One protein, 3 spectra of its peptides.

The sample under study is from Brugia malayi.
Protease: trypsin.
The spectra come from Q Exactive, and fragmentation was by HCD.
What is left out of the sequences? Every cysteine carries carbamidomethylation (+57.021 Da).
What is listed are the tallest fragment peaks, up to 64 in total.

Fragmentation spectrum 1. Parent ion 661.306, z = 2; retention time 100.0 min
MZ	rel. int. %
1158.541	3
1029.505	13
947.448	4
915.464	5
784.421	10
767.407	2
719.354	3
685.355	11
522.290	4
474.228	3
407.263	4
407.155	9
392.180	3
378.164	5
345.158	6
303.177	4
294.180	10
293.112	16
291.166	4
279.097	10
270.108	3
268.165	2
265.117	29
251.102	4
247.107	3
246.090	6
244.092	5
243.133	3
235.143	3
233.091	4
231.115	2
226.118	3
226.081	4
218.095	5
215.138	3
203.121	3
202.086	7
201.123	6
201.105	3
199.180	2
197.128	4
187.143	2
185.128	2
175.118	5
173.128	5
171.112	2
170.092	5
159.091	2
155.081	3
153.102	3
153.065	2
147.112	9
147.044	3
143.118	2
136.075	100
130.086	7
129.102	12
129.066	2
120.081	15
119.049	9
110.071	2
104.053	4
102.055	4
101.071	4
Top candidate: YENMVYDIFK (90%)
Peak annotations:
102.055 → Imm-E
104.053 → Imm-M
120.081 → Imm-F
129.102 → y1-H2O
130.086 → y1-NH3
136.075 → Imm-Y
147.112 → y1
203.121 → int MV-CO
218.095 → int NM-CO
226.081 → int EN-H2O
231.115 → int MV
244.092 → int EN
246.090 → int NM
251.102 → int YD-CO
265.117 → a2
279.097 → int YD
293.112 → b2
294.180 → y2
345.158 → int NMV
378.164 → int VYD
392.180 → int YDI
407.155 → b3
407.263 → y3
522.290 → y4
685.355 → y5
784.421 → y6
915.464 → y7
1029.505 → y8
1158.541 → y9

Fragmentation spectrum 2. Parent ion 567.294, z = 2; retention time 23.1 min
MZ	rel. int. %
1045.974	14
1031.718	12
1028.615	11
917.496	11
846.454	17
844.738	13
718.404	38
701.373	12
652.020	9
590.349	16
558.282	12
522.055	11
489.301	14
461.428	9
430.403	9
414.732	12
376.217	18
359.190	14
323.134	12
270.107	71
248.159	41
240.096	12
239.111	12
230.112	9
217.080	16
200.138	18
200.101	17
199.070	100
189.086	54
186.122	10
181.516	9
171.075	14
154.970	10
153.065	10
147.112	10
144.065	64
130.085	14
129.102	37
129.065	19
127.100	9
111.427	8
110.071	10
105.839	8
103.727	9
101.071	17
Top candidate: DTAQQTIQTK (99%)
Peak annotations:
101.071 → Imm-Q
129.102 → y1-H2O
130.085 → y1-NH3
147.112 → y1
189.086 → a2
199.070 → b2-H2O
200.101 → int AQ
217.080 → b2
230.112 → int QT
248.159 → y2
270.107 → b3-H2O
359.190 → y3-NH3
376.217 → y3
414.732 → y7-H2O 2+
489.301 → y4
558.282 → precursor-H2O 2+
590.349 → y5
701.373 → y6-NH3
718.404 → y6
846.454 → y7
917.496 → y8

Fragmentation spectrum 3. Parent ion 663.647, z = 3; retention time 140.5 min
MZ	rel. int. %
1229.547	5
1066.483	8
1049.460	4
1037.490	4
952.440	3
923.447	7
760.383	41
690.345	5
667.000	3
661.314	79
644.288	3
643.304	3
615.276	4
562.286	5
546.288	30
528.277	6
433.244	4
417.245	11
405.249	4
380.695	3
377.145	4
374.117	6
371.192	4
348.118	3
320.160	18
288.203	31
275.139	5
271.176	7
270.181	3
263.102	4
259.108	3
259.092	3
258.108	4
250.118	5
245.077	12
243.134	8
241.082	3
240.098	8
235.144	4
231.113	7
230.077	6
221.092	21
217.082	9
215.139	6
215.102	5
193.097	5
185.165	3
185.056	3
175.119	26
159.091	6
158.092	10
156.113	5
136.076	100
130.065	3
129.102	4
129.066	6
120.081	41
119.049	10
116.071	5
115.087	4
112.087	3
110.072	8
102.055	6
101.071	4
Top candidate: YGVLEQFDNYVDEELR (99%)
Peak annotations:
101.071 → Imm-Q
102.055 → Imm-E
112.087 → Imm-R-NH3
120.081 → Imm-F
136.076 → Imm-Y
158.092 → y1-NH3
175.119 → y1
193.097 → a2
215.102 → int VD
215.139 → int LE-CO
217.082 → int DE-CO
221.092 → b2
230.077 → int DN
240.098 → int EQ-H2O
241.082 → int EE-H2O
243.134 → int LE
245.077 → int DE
258.108 → int EQ
259.092 → int EE
263.102 → int FD
270.181 → int GVL
271.176 → y2-NH3
288.203 → y2
320.160 → b3
371.192 → int LEQ
374.117 → int DEE
377.145 → int FDN
380.695 → y6 2+
405.249 → a4
417.245 → y3
433.244 → b4
528.277 → y4-H2O
546.288 → y4
562.286 → b5
643.304 → y5-H2O
644.288 → y5-NH3
661.314 → y5
690.345 → b6
760.383 → y6
923.447 → y7
952.440 → b8
1037.490 → y8
1049.460 → b9-NH3
1066.483 → b9
1229.547 → b10

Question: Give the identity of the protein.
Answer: Bm10631 (17DIII, Q71TT6).

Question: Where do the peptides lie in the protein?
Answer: YGVLEQFDNYVDEELR (76-91), YENMVYDIFK (92-101), DTAQQTIQTK (128-137).

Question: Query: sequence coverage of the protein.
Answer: Coverage: 36 of 206 residues, 17%.